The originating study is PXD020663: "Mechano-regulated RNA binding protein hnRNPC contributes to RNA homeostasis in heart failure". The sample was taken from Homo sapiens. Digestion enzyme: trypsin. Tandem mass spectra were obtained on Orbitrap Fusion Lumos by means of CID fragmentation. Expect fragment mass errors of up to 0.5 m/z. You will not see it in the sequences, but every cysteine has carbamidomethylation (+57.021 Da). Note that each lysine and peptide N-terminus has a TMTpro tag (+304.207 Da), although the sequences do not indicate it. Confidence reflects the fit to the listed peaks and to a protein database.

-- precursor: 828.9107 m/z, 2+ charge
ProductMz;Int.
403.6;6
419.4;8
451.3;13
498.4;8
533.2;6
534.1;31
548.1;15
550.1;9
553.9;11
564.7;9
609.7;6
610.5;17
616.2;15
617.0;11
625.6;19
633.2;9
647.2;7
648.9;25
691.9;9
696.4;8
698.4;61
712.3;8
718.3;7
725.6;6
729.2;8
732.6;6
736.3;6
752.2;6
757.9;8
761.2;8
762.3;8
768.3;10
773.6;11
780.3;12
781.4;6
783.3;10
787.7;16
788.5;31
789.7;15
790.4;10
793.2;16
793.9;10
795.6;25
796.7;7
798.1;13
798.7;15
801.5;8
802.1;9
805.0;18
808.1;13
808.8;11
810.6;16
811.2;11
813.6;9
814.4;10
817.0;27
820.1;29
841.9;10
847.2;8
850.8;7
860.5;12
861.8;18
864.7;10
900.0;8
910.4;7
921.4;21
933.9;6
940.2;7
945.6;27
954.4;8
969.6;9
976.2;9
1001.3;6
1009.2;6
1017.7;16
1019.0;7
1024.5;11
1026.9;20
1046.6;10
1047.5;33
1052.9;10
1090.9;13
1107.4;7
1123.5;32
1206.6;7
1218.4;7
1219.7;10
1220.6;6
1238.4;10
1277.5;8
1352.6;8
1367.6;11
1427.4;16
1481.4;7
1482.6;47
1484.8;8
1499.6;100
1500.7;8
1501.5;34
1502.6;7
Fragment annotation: y4+ (550.1), y5+ (736.3), y7+ (1024.5), y8+ (1123.5), y9+ (1238.4), b2+ (534.1), b3+ (633.2), b4+ (793.2), b5+ (921.4), b6+ (1107.4), b8+ (1367.6), b9+ (1482.6), y4-NH3+ (533.2), y5-H2O+ (718.3), b3-NH3+ (616.2), p-H2O++ (820.1)
Assignment: NDVCQWFIDR (99%)
Modified residues: only the fixed ones
Formula: C67[13C]7H110N18[15N]2O21S
Monoisotopic mass: 1655.8051 Da
Precursor error: +1.1 ppm
Matched intensity: 19%
Organism: Homo sapiens
Neutral mass: 1655.807 Da
Cleavage: one end was not made by the enzyme
Order not fixed by the main ion series: F7-I8